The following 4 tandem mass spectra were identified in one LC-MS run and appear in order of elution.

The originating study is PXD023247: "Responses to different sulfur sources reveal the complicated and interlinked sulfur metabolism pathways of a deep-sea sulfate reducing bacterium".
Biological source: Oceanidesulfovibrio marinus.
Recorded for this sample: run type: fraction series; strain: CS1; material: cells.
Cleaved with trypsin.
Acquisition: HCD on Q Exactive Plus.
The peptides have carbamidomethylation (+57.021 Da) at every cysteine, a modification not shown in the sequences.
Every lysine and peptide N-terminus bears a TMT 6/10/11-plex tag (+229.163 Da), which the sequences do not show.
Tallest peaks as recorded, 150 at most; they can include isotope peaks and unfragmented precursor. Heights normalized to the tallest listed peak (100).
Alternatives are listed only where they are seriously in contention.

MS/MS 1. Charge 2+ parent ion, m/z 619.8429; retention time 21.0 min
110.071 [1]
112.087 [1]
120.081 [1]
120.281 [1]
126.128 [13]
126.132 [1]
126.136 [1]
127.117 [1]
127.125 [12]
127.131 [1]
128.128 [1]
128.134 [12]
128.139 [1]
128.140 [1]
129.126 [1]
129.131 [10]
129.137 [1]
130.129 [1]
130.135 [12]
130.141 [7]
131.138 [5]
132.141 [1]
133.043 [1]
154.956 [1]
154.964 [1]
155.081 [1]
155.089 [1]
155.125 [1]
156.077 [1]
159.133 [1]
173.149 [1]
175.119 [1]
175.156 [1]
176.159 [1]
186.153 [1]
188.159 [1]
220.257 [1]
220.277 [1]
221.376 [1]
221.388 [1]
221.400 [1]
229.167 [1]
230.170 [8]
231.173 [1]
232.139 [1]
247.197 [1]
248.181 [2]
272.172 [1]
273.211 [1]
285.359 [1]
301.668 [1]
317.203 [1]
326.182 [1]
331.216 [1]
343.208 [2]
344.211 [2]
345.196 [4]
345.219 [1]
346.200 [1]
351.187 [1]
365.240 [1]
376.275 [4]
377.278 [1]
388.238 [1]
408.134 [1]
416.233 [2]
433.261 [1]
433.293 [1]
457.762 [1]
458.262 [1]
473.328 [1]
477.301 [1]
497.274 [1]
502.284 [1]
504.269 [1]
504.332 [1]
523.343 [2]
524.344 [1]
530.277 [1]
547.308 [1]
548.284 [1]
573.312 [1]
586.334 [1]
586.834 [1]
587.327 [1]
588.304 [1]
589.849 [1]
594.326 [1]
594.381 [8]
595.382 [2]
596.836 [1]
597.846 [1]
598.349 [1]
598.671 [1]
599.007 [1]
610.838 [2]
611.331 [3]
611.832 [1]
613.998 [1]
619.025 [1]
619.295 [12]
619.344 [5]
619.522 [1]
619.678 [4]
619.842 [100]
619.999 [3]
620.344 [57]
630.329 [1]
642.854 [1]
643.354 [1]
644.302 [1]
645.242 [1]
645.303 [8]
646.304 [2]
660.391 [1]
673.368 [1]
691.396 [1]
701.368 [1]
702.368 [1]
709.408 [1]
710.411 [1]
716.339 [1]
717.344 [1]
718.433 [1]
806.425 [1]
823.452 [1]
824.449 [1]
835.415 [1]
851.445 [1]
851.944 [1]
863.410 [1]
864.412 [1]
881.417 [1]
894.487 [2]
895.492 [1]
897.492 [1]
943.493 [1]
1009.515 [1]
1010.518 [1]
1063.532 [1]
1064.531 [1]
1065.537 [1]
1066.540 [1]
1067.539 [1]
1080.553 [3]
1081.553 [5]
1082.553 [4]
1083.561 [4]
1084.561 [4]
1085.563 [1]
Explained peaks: 376.275 (y1), 523.343 (y2), 594.381 (y3), 709.408 (y4), 823.452 (y5), 894.487 (y6), 345.196 (b1), 416.233 (b2), 530.277 (b3), 645.303 (b4), 716.339 (b5), 863.410 (b6), 691.396 (y4-18), 806.425 (y5-17), 317.203 (a1), 388.238 (a2), 502.284 (a3), 835.415 (a6), 610.838 (precursor-18^2), 611.331 (precursor-17^2), 619.842 (precursor^2), 120.081 (F immonium), 230.170 (intact tag), 126.128 (tag reporter), 126.132 (tag reporter), 126.136 (tag reporter), 127.125 (tag reporter), 127.131 (tag reporter), 128.128 (tag reporter), 128.134 (tag reporter), 128.139 (tag reporter), 128.140 (tag reporter), 129.126 (tag reporter), 129.131 (tag reporter), 129.137 (tag reporter), 130.129 (tag reporter), 130.135 (tag reporter), 130.141 (tag reporter), 131.138 (tag reporter), 132.141 (tag reporter 13C), 231.173 (intact tag 13C), 346.200 (b1 13C), 377.278 (y1 13C), 524.344 (y2 13C), 595.382 (y3 13C), 611.832 (precursor-17^2 13C), 620.344 (precursor^2 13C), 646.304 (b4 13C), 710.411 (y4 13C), 717.344 (b5 13C), 824.449 (y5 13C), 864.412 (b6 13C), 895.492 (y6 13C)
Peptide: DANDAFK
Conf.: 0.99
Calculated mass: 1237.6708 Da
Protein: Ribosome-recycling factor (frr, A0A6P1ZM55)
Location: 133-139
Protein's organism: Oceanidesulfovibrio marinus

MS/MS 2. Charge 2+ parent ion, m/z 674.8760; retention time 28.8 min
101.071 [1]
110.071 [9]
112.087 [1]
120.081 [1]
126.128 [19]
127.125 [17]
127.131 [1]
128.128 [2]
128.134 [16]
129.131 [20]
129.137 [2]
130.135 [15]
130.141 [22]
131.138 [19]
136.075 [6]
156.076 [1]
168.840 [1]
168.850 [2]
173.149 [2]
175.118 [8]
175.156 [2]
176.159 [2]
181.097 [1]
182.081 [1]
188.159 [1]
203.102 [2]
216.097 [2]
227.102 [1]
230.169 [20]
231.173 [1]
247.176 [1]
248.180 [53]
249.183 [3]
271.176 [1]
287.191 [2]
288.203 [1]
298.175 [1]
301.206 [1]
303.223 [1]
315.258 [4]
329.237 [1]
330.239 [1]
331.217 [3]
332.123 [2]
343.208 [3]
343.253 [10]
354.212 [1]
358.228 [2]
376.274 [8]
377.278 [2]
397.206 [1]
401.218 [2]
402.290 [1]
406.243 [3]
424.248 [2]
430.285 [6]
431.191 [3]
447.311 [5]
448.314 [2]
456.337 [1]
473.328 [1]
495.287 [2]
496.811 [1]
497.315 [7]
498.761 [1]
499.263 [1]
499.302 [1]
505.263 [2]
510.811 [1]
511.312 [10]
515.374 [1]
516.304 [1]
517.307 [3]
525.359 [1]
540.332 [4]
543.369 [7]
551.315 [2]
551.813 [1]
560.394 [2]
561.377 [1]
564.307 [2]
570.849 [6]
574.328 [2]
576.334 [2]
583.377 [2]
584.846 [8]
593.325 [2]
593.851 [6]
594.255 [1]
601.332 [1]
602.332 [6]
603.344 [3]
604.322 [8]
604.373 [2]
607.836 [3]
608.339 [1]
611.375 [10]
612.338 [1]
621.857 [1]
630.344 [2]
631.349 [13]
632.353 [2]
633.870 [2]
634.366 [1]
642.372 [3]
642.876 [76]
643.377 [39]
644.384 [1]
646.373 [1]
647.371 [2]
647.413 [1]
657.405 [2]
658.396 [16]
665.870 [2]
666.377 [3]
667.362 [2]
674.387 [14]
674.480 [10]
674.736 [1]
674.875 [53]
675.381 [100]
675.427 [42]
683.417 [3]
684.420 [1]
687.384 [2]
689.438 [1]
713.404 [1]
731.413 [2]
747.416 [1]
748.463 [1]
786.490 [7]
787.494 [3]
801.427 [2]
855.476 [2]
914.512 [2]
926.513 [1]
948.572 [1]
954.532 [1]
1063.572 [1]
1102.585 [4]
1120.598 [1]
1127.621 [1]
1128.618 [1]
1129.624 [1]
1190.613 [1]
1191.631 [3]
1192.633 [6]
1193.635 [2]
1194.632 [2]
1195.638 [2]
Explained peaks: 175.118 (y1), 288.203 (y2), 747.416 (y6), 331.217 (b1), 430.285 (b2), 602.332 (b4), 801.427 (b6), 914.512 (b7), 271.176 (y2-17), 683.417 (y6-64), 954.532 (y9-64), 303.223 (a1), 402.290 (a2), 642.876 (precursor-64^2), 665.870 (precursor-18^2), 674.875 (precursor^2), 101.071 (Q immonium), 112.087 (R-17 immonium), 230.169 (intact tag), 126.128 (tag reporter), 127.125 (tag reporter), 127.131 (tag reporter), 128.128 (tag reporter), 128.134 (tag reporter), 129.131 (tag reporter), 129.137 (tag reporter), 130.135 (tag reporter), 130.141 (tag reporter), 131.138 (tag reporter), 231.173 (intact tag 13C), 643.377 (precursor-64^2 13C), 684.420 (y6-64 13C)
Peptide: TVGDQALM[Oxidation]LR
Conf.: 0.90
Calculated mass: 1347.7383 Da
Protein: Phosphoribosylformylglycinamidine synthase subunit PurL (purL, A0ABX6NF98)
Location: 635-644
Protein's organism: Oceanidesulfovibrio marinus

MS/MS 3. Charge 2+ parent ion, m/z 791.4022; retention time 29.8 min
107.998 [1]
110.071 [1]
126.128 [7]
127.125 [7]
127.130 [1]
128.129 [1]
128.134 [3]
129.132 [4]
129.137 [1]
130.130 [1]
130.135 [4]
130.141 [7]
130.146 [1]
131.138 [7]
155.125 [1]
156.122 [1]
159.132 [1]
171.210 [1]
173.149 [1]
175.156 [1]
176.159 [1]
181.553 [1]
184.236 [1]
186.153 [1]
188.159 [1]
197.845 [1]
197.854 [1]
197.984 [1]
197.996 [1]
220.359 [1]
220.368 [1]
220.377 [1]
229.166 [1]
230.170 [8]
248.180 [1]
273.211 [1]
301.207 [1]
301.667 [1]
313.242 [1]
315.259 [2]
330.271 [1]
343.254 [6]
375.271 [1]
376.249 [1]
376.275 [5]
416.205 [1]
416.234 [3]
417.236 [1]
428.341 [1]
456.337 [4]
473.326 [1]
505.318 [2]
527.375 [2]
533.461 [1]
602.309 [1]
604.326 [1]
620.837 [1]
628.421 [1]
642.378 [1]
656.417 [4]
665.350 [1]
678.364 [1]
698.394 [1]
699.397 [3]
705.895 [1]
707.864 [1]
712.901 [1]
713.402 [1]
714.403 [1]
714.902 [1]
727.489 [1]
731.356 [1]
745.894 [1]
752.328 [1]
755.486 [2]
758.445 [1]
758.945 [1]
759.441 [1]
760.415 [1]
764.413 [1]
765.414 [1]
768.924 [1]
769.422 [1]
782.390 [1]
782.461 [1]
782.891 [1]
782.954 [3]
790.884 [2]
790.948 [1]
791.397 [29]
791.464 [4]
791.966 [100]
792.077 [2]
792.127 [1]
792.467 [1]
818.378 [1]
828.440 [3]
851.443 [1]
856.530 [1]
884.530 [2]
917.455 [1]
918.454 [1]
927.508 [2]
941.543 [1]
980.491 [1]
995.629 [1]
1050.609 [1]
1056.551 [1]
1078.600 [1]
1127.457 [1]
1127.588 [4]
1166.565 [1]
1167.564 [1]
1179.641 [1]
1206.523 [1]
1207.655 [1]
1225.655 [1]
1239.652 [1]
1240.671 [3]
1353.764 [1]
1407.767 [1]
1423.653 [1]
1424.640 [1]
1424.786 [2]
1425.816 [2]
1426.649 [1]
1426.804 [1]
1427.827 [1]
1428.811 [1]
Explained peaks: 376.275 (y1), 505.318 (y2), 665.350 (y3), 764.413 (y4), 851.443 (y5), 980.491 (y6), 1166.565 (y7), 301.207 (b1), 416.234 (b2), 602.309 (b3), 731.356 (b4), 818.378 (b5), 917.455 (b6), 1206.523 (b8), 273.211 (a1), 782.390 (precursor-18^2), 782.891 (precursor-17^2), 791.397 (precursor^2), 230.170 (intact tag), 126.128 (tag reporter), 127.125 (tag reporter), 127.130 (tag reporter), 128.129 (tag reporter), 128.134 (tag reporter), 129.132 (tag reporter), 129.137 (tag reporter), 130.130 (tag reporter), 130.135 (tag reporter), 130.141 (tag reporter), 130.146 (tag reporter), 131.138 (tag reporter), 417.236 (b2 13C), 918.454 (b6 13C), 1167.564 (y7 13C)
Peptide: ADWESVCEK
Conf.: 0.99
Calculated mass: 1580.7910 Da
Protein: sulfate adenylyltransferase (sat, A0A6P1ZKR7)
Location: 64-72
Protein's organism: Oceanidesulfovibrio marinus
Apparently also in the isolation window: LIAEVEGHEK, 2+, precursor 791.96. Ions: 456.337 (b2), 527.375 (b3), 642.378 (y3), 656.417 (b4), 699.397 (y4), 755.486 (b5), 828.440 (y5), 884.530 (b6), 927.508 (y6), 941.543 (b7), 1056.551 (y7), 1078.600 (b8), 1127.588 (y8), 1207.655 (b9), 1240.671 (y9)

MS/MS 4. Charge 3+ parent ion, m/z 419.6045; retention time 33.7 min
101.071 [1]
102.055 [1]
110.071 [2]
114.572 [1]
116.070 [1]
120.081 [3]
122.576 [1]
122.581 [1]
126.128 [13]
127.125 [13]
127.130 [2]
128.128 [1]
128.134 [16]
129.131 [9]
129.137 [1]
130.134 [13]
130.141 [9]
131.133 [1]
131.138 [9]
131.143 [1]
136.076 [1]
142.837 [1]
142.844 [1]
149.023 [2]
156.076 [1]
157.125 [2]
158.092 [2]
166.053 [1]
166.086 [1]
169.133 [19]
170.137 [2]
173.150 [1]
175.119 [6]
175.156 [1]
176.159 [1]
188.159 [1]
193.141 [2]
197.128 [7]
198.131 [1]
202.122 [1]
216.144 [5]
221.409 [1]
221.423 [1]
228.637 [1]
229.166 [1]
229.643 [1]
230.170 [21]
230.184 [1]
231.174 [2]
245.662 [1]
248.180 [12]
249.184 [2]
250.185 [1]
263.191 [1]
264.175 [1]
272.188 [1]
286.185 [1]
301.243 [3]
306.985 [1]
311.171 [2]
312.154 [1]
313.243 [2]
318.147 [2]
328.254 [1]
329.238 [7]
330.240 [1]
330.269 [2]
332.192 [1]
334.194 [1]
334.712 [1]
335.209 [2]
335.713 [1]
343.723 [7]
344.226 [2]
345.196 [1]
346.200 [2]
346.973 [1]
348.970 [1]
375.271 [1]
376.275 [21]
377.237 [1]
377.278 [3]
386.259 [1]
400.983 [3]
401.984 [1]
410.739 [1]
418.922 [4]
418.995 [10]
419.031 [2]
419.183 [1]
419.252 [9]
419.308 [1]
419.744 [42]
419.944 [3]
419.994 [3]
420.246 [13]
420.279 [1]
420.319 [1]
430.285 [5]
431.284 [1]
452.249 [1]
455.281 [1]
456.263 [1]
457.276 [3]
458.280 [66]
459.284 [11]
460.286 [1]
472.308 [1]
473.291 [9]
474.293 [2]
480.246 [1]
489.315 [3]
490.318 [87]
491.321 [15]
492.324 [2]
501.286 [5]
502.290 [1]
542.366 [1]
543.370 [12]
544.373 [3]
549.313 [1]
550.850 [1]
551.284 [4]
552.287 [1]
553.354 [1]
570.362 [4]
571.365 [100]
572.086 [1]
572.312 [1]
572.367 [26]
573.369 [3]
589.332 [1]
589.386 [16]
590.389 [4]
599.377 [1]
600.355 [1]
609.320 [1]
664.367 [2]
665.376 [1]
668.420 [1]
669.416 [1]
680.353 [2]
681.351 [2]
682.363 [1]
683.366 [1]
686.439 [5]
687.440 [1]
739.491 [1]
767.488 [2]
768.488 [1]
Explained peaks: 376.275 (y1), 490.318 (y2), 245.662 (y2^2), 589.386 (y3), 686.439 (y4), 343.723 (y4^2), 329.238 (b1), 458.280 (b2), 571.365 (b3), 668.420 (b4), 767.488 (b5), 472.308 (y2-18), 473.291 (y2-17), 335.209 (y4-17^2), 553.354 (b3-18), 301.243 (a1), 430.285 (a2), 543.370 (a3), 739.491 (a5), 169.133 (int PV-28), 197.128 (int PV), 311.171 (int PVN), 102.055 (E immonium), 230.170 (intact tag), 126.128 (tag reporter), 127.125 (tag reporter), 127.130 (tag reporter), 128.128 (tag reporter), 128.134 (tag reporter), 129.131 (tag reporter), 129.137 (tag reporter), 130.134 (tag reporter), 130.141 (tag reporter), 131.133 (tag reporter), 131.138 (tag reporter), 131.143 (tag reporter), 170.137 (int PV-28 13C), 198.131 (int PV 13C), 231.174 (intact tag 13C), 330.240 (b1 13C), 335.713 (y4-17^2 13C), 344.226 (y4^2 13C), 377.278 (y1 13C), 431.284 (a2 13C), 459.284 (b2 13C), 460.286 (b2 13C2), 474.293 (y2-17 13C), 491.321 (y2 13C), 492.324 (y2 13C2), 544.373 (a3 13C), 572.367 (b3 13C), 573.369 (b3 13C2), 590.389 (y3 13C), 687.440 (y4 13C), 768.488 (b5 13C)
Peptide: VEIPVNK
Conf.: 0.99
Calculated mass: 1255.7906 Da
Protein: Protein GrpE (grpE, A0A6P1ZE22)
Location: 7-13
Protein's organism: Oceanidesulfovibrio marinus